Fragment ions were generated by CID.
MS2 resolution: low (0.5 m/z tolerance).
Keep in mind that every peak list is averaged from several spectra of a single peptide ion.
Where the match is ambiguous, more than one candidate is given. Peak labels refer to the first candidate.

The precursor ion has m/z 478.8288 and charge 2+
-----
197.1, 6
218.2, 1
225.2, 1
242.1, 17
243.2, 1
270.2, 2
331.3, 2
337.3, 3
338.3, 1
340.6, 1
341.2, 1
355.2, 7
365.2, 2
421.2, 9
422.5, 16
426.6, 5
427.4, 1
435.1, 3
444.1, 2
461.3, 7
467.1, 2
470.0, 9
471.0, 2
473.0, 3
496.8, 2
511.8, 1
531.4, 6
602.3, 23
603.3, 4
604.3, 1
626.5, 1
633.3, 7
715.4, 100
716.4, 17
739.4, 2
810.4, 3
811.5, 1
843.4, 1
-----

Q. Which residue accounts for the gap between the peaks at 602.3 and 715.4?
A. The residue matching the gap of 113.1 is leucine or isoleucine (L/I), residue mass 113.1.

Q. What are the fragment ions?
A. 531.4 y5 | 602.3 y6 | 715.4 y7 | 422.5 y8^2 | 242.1 b2 | 355.2 b3 | 739.4 b7 | 810.4 b8 | 337.3 b3-H2O | 470.0 prec-H2O^2 | 603.3 y6+i | 716.4 y7+i | 811.5 b8+i

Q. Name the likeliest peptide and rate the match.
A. LKLASILAK 0.99

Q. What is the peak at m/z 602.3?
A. mz=602.3; ion=y6; description=the last 6 residues (ASILAK), charge 1+

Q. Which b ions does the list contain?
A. b2, b3, b7 and b8.

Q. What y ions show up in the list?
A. y5, y6, y7 and y8.

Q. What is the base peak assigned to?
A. m/z 715.4 is due to y7, that is, the last 7 residues (LASILAK), charge 1+.